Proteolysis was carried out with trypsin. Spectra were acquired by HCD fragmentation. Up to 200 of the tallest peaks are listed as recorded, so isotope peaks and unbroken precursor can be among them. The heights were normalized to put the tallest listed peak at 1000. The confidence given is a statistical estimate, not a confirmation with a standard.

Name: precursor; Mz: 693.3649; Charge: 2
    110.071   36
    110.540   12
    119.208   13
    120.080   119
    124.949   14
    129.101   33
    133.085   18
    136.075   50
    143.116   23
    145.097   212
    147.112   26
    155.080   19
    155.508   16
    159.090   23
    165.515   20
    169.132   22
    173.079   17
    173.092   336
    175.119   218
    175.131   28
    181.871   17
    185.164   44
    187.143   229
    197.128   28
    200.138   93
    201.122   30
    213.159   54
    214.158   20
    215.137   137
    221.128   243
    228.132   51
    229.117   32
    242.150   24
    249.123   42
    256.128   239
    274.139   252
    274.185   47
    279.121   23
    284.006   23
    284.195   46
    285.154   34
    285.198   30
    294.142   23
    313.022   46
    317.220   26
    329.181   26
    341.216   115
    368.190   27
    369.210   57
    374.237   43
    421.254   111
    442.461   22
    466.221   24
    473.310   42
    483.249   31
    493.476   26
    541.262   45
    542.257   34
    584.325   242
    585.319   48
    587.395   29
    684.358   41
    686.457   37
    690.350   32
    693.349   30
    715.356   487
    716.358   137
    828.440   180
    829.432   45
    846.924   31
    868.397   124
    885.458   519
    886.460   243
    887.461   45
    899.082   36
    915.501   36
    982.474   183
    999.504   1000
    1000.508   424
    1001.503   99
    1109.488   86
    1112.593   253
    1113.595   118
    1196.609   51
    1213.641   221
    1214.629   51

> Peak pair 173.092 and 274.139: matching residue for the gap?
Here the gap is 101.047, a match for threonine (T) with its residue mass of 101.048.

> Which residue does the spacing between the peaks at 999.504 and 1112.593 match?
The distance between the peaks is 113.089, which fits the residue mass of leucine or isoleucine (L/I), 113.084.

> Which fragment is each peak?
y8 = 999.50 | y7 = 885.46 | y5 = 715.36 | y8 isotope = 1000.51 | b2 = 173.09 | y9 = 1112.59 | b3 = 274.14 | y7 isotope = 886.46 | y4 = 584.33 | b3-H2O = 256.13 | int(TL-CO) = 187.14 | y10 = 1213.64 | y1 = 175.12 | a2 = 145.10 | y8-NH3 = 982.47 | y6 = 828.44 | y5 isotope = 716.36 | int(TL) = 215.14 | imm. F = 120.08 | y9 isotope = 1113.60 | y3 = 421.25 | y8 2nd isotope = 1001.50 | int(LN-CO) = 200.14 | b4-H2O = 369.21 | int(LN) = 228.13 | y10-NH3 = 1196.61 | imm. Y = 136.08 | y2 = 274.19 | b6-NH3 = 541.26 | y7 2nd isotope = 887.46 | prec-H2O 2+ = 684.36 | int(LNG) = 285.15 | b5-H2O = 483.25 | int(TL-H2O) = 197.13 | int(TLN) = 329.18 | b2-H2O = 155.08

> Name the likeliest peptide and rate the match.
TATLNGLMYFVR
How sure: 99%